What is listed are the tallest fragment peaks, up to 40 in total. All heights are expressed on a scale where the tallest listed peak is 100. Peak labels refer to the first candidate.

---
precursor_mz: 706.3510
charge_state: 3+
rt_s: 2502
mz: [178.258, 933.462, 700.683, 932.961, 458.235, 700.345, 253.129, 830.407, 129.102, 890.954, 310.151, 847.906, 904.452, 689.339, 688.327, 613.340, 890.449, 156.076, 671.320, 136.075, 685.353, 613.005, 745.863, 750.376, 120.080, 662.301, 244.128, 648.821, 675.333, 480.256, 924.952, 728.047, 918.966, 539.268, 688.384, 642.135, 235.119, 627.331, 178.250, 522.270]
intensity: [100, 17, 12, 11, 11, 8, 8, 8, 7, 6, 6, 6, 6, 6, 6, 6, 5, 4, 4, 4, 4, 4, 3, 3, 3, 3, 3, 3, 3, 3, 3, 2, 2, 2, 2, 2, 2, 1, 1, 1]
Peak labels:
156.076	y_1+ +H
253.129	y_2+ +P
310.151	y_3+ +G
480.256	y_5+ +GL
627.331	y_6+ +F
830.407	y_16++
458.235	b_4+
745.863	b_14++
847.906	b_16++ +FG
904.452	b_17++ +L
932.961	b_18++ +G
235.119	y_2-H2O+
120.080	b_2-NH3++
700.345	p-H2O+++
700.683	p-NH3+++
933.462	b_18++ 13C
Match: RVSDSRLEASSSQSFGLGPH
Certainty: 90%
Modifications: none
Chemical formula: C88H141N29O32
Intensity explained: 37%
Protein match: Probable carboxypeptidase X1 (CPXM1, Q96SM3)
Protein's organism: Homo sapiens
Precursor neutral mass: 2116.031 Da

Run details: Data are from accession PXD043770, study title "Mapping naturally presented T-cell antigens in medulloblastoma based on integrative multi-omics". This sample is of Homo sapiens origin. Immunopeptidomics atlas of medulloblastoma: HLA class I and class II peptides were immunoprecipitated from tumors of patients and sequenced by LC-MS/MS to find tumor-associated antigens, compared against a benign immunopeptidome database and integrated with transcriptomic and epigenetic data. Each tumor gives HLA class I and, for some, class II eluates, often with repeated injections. Sample conditions: material: brain tumor tissue; clinical group: medulloblastoma; extract: HLA class II immunoprecipitation (Tü39 and L243). No protease was used to prepare these peptides. The peptide ions were fragmented by HCD; the mass spectrometer was Orbitrap Fusion Lumos.